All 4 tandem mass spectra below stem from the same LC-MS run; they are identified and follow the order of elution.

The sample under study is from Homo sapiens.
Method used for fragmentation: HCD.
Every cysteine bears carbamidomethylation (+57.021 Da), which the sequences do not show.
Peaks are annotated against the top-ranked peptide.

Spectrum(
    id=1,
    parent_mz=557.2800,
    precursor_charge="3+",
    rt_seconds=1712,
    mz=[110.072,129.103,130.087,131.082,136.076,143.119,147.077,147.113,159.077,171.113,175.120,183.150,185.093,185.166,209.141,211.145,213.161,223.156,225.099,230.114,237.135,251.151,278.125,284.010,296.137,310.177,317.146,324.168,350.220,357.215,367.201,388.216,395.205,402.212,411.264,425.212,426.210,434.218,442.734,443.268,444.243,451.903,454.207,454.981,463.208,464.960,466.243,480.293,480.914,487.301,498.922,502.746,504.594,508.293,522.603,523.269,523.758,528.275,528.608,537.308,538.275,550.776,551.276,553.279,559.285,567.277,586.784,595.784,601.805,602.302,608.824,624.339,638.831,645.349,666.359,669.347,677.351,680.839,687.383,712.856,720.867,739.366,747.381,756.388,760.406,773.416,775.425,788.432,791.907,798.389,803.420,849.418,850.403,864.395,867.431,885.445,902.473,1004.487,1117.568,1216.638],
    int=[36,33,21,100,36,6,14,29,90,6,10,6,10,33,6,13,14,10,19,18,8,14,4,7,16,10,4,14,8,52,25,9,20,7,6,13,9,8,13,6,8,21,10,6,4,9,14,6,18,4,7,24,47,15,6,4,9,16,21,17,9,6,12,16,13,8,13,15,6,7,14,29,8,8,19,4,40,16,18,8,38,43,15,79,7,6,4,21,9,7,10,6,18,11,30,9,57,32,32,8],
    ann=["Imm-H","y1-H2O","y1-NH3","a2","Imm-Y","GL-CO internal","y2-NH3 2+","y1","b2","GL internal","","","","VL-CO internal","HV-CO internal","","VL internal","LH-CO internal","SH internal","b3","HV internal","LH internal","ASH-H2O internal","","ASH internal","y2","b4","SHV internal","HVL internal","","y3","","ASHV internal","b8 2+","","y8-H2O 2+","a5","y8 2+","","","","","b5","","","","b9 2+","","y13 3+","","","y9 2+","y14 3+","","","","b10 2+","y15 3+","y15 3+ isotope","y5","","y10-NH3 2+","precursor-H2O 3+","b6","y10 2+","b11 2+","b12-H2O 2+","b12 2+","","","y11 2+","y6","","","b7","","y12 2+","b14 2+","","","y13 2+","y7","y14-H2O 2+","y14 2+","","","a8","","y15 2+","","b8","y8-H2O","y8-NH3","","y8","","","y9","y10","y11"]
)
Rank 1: SAASHVLHQDSGLGYK (probable, 90%)

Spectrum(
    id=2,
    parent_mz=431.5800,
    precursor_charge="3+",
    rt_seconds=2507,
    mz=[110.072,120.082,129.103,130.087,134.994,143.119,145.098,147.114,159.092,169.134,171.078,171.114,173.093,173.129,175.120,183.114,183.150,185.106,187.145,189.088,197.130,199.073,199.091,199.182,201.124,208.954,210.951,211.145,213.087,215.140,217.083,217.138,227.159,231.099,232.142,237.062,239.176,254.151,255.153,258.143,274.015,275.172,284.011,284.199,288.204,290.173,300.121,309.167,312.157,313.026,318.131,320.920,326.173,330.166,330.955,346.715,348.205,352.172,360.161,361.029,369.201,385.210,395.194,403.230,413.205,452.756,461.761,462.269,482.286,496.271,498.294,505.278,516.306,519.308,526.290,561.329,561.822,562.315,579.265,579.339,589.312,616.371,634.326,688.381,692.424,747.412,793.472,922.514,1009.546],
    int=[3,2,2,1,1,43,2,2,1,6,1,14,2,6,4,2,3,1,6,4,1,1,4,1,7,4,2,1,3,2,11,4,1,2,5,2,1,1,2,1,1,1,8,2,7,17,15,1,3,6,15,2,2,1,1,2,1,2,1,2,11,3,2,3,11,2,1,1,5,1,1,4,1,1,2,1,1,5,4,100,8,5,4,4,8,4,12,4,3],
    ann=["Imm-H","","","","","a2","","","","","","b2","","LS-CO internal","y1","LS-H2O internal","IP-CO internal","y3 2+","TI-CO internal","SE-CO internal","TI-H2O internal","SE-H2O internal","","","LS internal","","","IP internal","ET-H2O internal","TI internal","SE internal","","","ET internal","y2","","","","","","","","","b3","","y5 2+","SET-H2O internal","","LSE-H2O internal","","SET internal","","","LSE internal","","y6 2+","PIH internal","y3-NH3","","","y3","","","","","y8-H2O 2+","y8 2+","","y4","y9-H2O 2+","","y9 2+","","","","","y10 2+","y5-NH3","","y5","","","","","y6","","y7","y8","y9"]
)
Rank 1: GILSETIPIHGR (probable, 90%)

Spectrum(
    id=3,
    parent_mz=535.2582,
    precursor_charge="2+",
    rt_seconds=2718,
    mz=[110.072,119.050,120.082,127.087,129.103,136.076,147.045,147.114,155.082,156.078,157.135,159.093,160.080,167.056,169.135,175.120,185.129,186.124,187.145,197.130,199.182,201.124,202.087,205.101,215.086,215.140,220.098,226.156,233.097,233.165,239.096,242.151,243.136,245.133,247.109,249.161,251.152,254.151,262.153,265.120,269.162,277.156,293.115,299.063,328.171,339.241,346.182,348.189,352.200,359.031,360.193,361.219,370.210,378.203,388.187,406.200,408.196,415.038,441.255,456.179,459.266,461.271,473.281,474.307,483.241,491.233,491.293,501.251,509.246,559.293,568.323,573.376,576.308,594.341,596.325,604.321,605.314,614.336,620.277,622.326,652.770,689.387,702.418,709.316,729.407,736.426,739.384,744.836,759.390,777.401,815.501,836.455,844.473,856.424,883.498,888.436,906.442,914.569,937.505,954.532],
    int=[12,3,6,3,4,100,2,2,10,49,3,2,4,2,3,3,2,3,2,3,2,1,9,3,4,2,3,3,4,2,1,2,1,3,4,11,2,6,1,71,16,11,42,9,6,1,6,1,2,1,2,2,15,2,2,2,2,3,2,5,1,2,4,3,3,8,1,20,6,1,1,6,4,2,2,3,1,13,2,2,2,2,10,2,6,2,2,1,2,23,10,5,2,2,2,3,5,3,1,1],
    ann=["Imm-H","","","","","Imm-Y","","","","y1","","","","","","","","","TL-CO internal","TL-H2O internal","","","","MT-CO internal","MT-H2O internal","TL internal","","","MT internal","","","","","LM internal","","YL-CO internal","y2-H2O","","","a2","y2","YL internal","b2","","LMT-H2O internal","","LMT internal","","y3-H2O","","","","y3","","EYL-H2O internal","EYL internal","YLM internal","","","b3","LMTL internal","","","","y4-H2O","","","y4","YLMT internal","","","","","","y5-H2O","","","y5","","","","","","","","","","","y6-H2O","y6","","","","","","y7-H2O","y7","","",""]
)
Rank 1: YEYLMTLH (secure, 99%)

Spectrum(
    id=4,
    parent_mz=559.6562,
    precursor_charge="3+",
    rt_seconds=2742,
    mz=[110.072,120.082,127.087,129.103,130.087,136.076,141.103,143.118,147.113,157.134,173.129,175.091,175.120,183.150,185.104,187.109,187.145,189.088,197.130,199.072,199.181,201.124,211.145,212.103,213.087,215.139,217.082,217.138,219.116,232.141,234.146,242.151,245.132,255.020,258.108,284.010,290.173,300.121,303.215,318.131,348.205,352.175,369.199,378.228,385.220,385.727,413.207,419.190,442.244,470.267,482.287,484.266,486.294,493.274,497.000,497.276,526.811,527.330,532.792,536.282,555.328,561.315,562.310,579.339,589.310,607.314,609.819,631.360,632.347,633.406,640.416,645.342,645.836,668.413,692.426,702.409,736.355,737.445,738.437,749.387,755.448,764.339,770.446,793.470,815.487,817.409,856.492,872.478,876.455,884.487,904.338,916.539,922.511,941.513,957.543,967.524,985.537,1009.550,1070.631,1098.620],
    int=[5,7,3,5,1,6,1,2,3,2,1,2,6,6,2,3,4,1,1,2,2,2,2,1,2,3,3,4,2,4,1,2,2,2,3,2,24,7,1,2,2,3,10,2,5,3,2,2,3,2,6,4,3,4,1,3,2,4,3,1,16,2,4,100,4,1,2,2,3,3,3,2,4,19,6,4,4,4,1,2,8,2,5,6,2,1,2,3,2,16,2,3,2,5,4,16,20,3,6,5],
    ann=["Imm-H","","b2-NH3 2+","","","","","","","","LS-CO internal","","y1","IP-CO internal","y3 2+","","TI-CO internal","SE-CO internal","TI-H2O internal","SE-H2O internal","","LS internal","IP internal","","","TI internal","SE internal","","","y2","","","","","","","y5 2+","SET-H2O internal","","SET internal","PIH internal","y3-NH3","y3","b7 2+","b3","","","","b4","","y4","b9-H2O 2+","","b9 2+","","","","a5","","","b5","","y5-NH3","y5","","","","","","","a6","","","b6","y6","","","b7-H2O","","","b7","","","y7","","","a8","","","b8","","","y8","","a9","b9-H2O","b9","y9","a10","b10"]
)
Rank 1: RLDGILSETIPIHGR (secure, 99%)